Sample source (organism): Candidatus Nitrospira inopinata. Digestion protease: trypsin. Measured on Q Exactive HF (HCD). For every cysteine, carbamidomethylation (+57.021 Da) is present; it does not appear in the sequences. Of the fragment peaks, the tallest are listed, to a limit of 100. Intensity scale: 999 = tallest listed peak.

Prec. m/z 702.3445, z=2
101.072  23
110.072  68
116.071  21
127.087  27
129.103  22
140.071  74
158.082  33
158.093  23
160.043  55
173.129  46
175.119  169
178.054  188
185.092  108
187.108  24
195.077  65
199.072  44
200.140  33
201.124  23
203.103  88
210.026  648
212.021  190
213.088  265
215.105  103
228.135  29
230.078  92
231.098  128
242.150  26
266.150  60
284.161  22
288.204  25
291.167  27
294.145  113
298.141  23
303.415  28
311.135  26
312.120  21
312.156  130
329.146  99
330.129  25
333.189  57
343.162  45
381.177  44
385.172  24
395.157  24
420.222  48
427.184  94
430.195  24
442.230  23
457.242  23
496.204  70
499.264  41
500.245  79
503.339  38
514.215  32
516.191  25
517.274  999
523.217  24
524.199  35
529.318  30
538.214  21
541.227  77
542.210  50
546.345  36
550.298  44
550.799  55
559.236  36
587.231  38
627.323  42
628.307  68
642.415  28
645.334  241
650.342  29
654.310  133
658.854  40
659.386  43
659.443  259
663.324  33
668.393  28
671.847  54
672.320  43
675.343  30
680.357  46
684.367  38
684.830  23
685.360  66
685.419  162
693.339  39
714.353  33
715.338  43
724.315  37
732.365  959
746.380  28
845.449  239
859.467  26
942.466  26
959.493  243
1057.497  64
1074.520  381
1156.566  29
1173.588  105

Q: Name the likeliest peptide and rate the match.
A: ETVDNLSQPSGTR - firm, 99%

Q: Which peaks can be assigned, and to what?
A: Imm-Q at 101.072, y1-17 at 158.093, int TV-28 at 173.129, y1 at 175.119, int PS at 185.092, int VD-28 at 187.108, int NL-28 at 200.140, int TV at 201.124, a2 at 203.103, b2-18 at 213.088, int VD at 215.105, int NL at 228.135, int DN at 230.078, b2 at 231.098, b3-18 at 312.156, int VDN at 329.146, y3 at 333.189, int DNL at 343.162, y4 at 420.222, b4-18 at 427.184, int TVDN at 430.195, int VDNL at 442.230, y5-18 at 499.264, y5-17 at 500.245, y5 at 517.274, b5-18 at 541.227, b5-17 at 542.210, b5 at 559.236, y6-18 at 627.323, y6-17 at 628.307, y6 at 645.334, b6-18 at 654.310, b6 at 672.320, prec-18^2 at 693.339, y7-18 at 714.353, y7-17 at 715.338, y7 at 732.365, y8 at 845.449, y9-17 at 942.466, y9 at 959.493, y10-17 at 1057.497, y10 at 1074.520, y11-17 at 1156.566, y11 at 1173.588